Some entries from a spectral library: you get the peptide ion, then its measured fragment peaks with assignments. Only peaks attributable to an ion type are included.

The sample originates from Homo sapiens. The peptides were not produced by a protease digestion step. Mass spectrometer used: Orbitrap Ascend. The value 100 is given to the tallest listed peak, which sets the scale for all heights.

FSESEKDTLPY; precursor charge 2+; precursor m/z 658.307
120.081 (11.00) (imm(F))
136.076 (5.93) (imm(Y))
182.082 (5.04) (y1+)
207.113 (5.52) (a2+)
217.083 (1.76) (int(SE))
217.098 (2.32) (b2-H2O+)
235.108 (3.40) (b2+)
279.134 (100.00) (y2+)
346.141 (2.02) (b3-H2O+)
458.263 (5.99) (int(KDTL))
580.225 (1.81) (b5+)
708.321 (2.27) (b6+)
805.338 (2.11) (b7-H2O+)
806.326 (1.85) (b7-NH3+)
823.347 (3.70) (b7+)
906.387 (3.22) (b8-H2O+)
907.376 (1.76) (b8-NH3+)
924.396 (11.45) (b8+)
1009.485 (10.96) (a9+)
1019.469 (22.41) (b9-H2O+)
1037.480 (58.50) (b9+)
1081.510 (3.60) (y9+)
1168.539 (2.67) (y10+)
Est. probability: 99%

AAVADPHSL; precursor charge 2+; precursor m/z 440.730
110.071 (13.23) (imm(H))
115.087 (15.77) (a2+)
132.102 (9.46) (y1+)
143.082 (9.12) (b2+)
201.123 (7.32) (y2-H2O+)
219.134 (6.19) (y2+)
242.150 (7.30) (b3+)
286.140 (6.05) (int(VAD))
350.147 (5.54) (int(DPH))
356.193 (15.50) (y3+)
366.177 (6.68) (b8-H2O++)
369.693 (5.50) (y7++)
421.184 (8.07) (int(ADPH))
435.235 (27.62) (y4-H2O+)
453.246 (100.00) (y4+)
568.273 (10.54) (y5+)
639.310 (42.75) (y6+)
738.379 (35.45) (y7+)
Est. probability: 99%

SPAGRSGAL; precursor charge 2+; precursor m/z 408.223
112.087 (1.88) (imm(R-NH3))
132.102 (3.21) (y1+)
157.097 (20.25) (a2+)
185.092 (7.17) (b2+)
203.139 (1.41) (y2+)
238.119 (1.45) (b3-H2O+)
256.130 (1.75) (b3+)
503.294 (2.80) (y5+)
560.315 (34.96) (y6+)
613.305 (1.59) (b7+)
614.325 (1.27) (y7-NH3+)
631.352 (100.00) (y7+)
656.348 (2.47) (a8+)
684.342 (11.55) (b8+)
728.402 (84.96) (y8+)
Est. probability: 99%

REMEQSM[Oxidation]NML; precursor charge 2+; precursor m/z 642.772
132.102 (7.71) (y1+)
263.143 (8.64) (y2+)
417.192 (7.77) (b3+)
445.679 (18.16) (b7-H2O++)
454.685 (9.90) (b7++)
502.702 (7.40) (b8-H2O++)
511.707 (22.66) (b8++)
546.236 (17.40) (b4+)
577.226 (25.37) (b9++)
674.291 (39.87) (b5+)
743.311 (10.83) (b6-H2O+)
761.326 (16.80) (b6+)
908.362 (23.14) (b7+)
958.407 (38.99) (b8-CH4SO+)
994.414 (14.79) (a8+)
1022.405 (100.00) (b8+)
Est. probability: 99%

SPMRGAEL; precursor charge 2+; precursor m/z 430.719
132.102 (20.86) (y1+)
157.097 (16.85) (a2+)
185.092 (4.79) (b2+)
243.135 (22.84) (y2-H2O+)
291.645 (2.77) (b6-H2O++)
300.650 (6.43) (b6++)
356.166 (2.11) (b7-H2O++)
472.235 (4.42) (b4+)
513.260 (4.75) (int(PMRGA))
527.293 (2.90) (y5-H2O+)
529.256 (2.62) (b5+)
545.305 (8.76) (y5+)
572.298 (31.10) (a6+)
600.293 (32.91) (b6+)
642.303 (51.27) (int(PMRGAE))
658.337 (10.13) (y6-H2O+)
676.346 (63.43) (y6+)
701.339 (31.08) (a7+)
729.335 (100.00) (b7+)
755.388 (20.53) (y7-H2O+)
773.398 (81.15) (y7+)
Est. probability: 99%